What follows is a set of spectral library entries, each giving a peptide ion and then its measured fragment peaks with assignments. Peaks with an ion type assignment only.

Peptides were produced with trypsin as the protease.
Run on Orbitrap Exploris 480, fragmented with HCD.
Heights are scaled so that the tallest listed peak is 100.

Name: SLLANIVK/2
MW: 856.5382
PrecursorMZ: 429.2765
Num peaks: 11
129.102 11 y1-18
130.086 4 y1-17
147.113 13 y1
173.128 100 a2
201.123 27 b2
246.180 6 y2
299.171 15 internal LAN
412.256 8 internal LLAN
473.309 5 y4
544.343 21 y5
657.429 50 y6
Confidence: confident, 99%

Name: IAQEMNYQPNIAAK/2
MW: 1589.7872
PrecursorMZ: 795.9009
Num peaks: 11
101.071 29 imm. Q
129.102 22 y1-18
147.113 24 y1
289.186 22 y3
313.186 18 b3
613.360 100 y6
694.833 16 y12-18^2
904.487 25 y8
1018.529 40 y9
1149.569 36 y10
1278.616 27 y11
Confidence: confident, 99%

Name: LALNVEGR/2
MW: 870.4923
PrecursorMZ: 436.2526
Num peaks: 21
157.133 67 a2
158.092 3 y1-17
175.118 8 y1
185.128 59 b2
200.138 3 internal LN-28
214.117 3 internal NV
215.113 2 y2-17
228.134 13 internal LN
232.140 23 y2
298.211 3 b3
299.172 5 internal ALN
335.680 4 y6-17^2
361.182 26 y3
412.254 2 b4
460.250 36 y4
557.267 12 y5-17
574.293 86 y5
670.352 5 y6-17
687.377 100 y6
741.386 4 y7-17
758.415 55 y7
Confidence: confident, 99%

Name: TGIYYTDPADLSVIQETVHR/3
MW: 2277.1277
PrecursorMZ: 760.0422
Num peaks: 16
101.071 38 imm. Q
102.055 28 imm. E
136.076 69 imm. Y
159.076 29 b2
175.118 37 y1
272.161 70 b3
284.124 35 internal DPA
732.893 100 y13^2
769.395 45 y6
790.412 40 y14^2
832.421 45 y15-17^2
840.932 44 y15^2
882.478 60 y7
922.464 37 y16^2
1003.994 46 y17^2
1068.573 61 y9
Confidence: fairly confident, 90%

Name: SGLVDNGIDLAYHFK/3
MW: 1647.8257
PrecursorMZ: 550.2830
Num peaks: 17
110.071 21 imm. H
120.081 59 imm. F
129.102 72 y1-18
136.076 41 imm. Y
145.061 20 b2
147.113 33 y1
258.144 46 b3
287.099 22 internal DNG
294.181 19 y2
431.240 23 y3
594.303 29 y4
646.817 24 y11^2
665.340 42 y5
696.351 19 y12^2
778.423 28 y6
893.450 100 y7
1063.558 20 y9
Confidence: confident, 99%